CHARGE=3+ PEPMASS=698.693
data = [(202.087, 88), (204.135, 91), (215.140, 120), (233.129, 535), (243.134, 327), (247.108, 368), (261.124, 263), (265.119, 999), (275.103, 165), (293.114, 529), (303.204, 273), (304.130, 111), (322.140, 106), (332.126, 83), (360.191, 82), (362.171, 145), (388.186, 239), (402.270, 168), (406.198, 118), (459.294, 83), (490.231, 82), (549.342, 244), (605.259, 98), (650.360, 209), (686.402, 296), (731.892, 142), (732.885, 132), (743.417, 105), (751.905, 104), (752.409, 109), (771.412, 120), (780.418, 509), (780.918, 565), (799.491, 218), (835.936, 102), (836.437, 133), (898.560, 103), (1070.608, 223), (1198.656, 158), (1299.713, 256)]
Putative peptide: EYLEPYTQD[Carbamidomethyl]VLHFVGVK, 0.90
Elemental formula: C98H144N22O29; Calculated monoisotopic mass: 2093.0470 Da; Matched intensity: 82%; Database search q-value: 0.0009; Source protein: Arylphorin-like (LOC113516215, A0ABM3N0F0); Position in protein: 444-460; Neutral mass: 2093.057 Da; Order not shown by the fragments: E1-Y2, G15-K17
Assigned peaks: int. LE-CO at 215.14, int. PY-CO at 233.13, int. LE at 243.13, int. PY at 261.12, a2 at 265.12, b2-H2O at 275.10, b2 at 293.11, y3 at 303.20, int. PYT at 362.17, b3-H2O at 388.19, y4 at 402.27, b3 at 406.20, int. PYTQ at 490.23, y5 at 549.34, y11++ at 650.36, y6 at 686.40, y12++ at 731.89, y13-H2O++ at 771.41, y13++ at 780.42, y13++ isotope at 780.92, y7 at 799.49, y14-H2O++ at 835.94, y14-H2O++ isotope at 836.44, y8 at 898.56, y9 at 1070.61, y10 at 1198.66, y11 at 1299.71

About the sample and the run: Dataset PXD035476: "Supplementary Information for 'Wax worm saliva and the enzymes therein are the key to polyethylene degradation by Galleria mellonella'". Species of origin: Galleria mellonella. Recorded for this sample: material: saliva; time: larva; medium: beeswax. The enzyme used for digestion was trypsin. The data come from Q Exactive HF.